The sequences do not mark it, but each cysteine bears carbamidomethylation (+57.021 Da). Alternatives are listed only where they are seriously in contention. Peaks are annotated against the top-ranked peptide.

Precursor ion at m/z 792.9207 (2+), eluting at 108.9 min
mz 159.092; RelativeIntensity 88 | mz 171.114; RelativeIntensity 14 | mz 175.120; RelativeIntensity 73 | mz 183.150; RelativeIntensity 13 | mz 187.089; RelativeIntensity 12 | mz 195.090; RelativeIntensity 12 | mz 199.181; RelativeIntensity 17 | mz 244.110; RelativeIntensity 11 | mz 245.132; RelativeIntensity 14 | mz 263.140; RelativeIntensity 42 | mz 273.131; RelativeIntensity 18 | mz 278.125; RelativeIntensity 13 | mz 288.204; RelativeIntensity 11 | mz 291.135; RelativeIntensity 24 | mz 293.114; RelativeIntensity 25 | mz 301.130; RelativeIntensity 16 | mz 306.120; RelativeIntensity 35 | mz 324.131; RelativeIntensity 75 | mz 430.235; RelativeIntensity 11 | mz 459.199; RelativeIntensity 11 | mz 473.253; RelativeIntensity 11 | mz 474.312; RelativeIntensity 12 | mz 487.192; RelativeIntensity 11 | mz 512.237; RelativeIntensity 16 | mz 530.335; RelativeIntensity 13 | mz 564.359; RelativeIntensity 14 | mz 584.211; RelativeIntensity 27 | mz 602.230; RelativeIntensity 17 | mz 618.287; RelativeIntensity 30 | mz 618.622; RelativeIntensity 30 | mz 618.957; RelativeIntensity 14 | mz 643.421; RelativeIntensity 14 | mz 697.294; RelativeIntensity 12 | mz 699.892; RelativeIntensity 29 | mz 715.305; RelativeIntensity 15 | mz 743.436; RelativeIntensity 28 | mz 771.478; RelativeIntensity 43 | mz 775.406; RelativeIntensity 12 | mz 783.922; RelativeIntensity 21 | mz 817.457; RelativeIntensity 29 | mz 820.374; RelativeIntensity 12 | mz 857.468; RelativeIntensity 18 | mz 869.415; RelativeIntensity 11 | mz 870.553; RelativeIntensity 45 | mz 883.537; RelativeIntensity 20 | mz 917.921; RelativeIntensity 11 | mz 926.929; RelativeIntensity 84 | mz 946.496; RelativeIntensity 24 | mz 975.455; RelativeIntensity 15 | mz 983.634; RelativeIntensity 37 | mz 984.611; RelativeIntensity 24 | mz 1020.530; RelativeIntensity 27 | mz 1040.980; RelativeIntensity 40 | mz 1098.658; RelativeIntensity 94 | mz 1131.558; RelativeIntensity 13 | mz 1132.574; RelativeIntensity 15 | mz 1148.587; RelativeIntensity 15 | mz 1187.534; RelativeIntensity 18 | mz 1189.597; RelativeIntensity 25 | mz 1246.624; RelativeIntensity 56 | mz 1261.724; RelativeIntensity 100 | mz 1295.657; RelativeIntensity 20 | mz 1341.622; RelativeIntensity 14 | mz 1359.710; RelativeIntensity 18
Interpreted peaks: 175.120 y1, 530.335 y4, 643.421 y5, 771.478 y6, 870.553 y7, 983.634 y8, 1098.658 y9, 1261.724 y10, 699.892 y11++, 324.131 b3, 487.192 b4, 602.230 b5, 715.305 b6, 306.120 b3-H2O, 584.211 b5-H2O, 697.294 b6-H2O, 459.199 a4, 783.922 precursor-H2O++
First choice: EGHYDLVQLLLER, 0.99
PTMs: none; Formula: C71H113N19O22; Theoretical neutral mass: 1583.8308 Da; Mass error: -2.5 ppm; Explained intensity: 40%; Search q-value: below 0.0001; Observed mass: 1583.827 Da

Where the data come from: Sample origin: Bombyx mori. Conditions of this sample: material: whole animal; time: pupa, day 3 post-pupation; stage: pupa. Protein cleavage by trypsin. Spectra from Orbitrap Exploris 480, fragmentation method HCD.